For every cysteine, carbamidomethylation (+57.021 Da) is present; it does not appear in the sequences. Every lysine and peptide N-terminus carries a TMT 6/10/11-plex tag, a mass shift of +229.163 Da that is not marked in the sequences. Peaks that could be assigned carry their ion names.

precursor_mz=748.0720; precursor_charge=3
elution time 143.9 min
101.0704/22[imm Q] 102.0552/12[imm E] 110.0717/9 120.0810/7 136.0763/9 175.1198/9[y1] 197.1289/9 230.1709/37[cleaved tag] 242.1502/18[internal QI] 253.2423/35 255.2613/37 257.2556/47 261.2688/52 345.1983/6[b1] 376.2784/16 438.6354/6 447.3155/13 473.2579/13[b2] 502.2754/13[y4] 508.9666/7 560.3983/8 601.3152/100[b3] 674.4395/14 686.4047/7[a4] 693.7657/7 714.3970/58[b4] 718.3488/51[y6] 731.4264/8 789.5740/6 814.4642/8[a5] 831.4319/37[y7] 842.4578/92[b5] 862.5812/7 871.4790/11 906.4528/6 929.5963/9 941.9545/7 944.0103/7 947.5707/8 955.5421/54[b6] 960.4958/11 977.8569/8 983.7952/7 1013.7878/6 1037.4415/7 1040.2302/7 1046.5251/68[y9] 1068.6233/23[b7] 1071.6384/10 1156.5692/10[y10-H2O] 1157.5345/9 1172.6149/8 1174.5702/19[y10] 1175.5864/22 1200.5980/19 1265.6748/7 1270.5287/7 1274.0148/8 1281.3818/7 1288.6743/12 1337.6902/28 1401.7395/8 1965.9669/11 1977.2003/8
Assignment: DQQIQLLQSQLSEAQQR
P(correct): 99%
PTMs: only the fixed ones
Chemical formula: C91[13C]4H161N28[15N]O33
Precursor error: +1.1 ppm
Matched intensity: 54%
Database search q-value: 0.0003
Source protein: FHA domain-containing protein (MGAL_10B009428, A0A8B6FS94)
Residues: 272-288
Order not fixed by the main ion series: S9-Q10, S12-E13, A14-Q16

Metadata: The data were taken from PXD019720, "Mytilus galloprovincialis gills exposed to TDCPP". The origin of the sample is Mytilus galloprovincialis. Gill proteins extracted in urea/thiourea/CHAPS, pooled (4 gills), acetone-precipitated, reduced, alkylated, trypsin-digested, TMT6plex-labelled, high-pH reversed-phase fractionated (8 fractions); nanoLC-MS/MS on an LTQ Orbitrap Elite. Cleavage enzyme: trypsin. Instrument used: LTQ Orbitrap Elite.